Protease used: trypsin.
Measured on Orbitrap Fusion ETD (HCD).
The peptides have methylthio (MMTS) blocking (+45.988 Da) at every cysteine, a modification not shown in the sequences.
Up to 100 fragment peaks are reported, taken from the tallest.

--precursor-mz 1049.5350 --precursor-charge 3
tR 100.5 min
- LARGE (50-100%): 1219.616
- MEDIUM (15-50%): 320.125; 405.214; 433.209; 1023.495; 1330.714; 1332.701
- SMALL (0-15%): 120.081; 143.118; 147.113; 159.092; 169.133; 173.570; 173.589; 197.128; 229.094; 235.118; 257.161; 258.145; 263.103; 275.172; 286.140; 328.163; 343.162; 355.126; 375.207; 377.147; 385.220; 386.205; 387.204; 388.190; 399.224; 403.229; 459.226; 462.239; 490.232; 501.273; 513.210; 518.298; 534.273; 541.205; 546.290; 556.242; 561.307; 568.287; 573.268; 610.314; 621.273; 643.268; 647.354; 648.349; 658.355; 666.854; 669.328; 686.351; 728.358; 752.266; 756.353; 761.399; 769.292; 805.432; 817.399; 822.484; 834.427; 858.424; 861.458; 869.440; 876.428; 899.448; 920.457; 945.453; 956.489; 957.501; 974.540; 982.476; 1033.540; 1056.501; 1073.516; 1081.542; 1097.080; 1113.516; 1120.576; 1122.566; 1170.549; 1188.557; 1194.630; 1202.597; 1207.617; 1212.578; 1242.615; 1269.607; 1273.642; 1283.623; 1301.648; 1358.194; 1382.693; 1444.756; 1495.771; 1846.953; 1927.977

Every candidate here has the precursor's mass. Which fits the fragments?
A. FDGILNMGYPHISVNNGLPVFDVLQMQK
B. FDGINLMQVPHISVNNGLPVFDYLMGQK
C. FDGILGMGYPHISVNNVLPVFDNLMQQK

It is C, FDGILGMGYPHISVNNVLPVFDNLMQQK.

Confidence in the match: firm, 99%
Interpreted peaks:
120.08  Imm-F
147.11  y1
169.13  int(PV-CO)
197.13  int(PV)
229.09  int(NN)
235.12  int(PH)
257.16  y2-H2O
258.15  y2-NH3
263.10  b2
275.17  y2
286.14  int(DGI)
320.13  b3
328.16  int(VNN)
343.16  int(DNL)
377.15  int(FDN)
385.22  y3-H2O
386.21  y3-NH3
399.22  int(DGIL)
403.23  y3
405.21  a4
433.21  b4
459.23  int(PVFD)
490.23  int(FDNL)
518.30  a5
534.27  y4
546.29  b5
573.27  int(PVFDN)
610.31  y10++
647.35  y5
648.35  int(PHISVN)
666.85  y11++
686.35  int(PVFDNL)
761.40  y6
858.42  b16++
876.43  y7
1023.50  y8
1097.08  y19++
1122.57  y9
1170.55  b11-H2O
1188.56  b11
1202.60  y10-NH3
1219.62  y10
1273.64  a12
1283.62  b12-H2O
1301.65  b12
1332.70  y11
1927.98  b18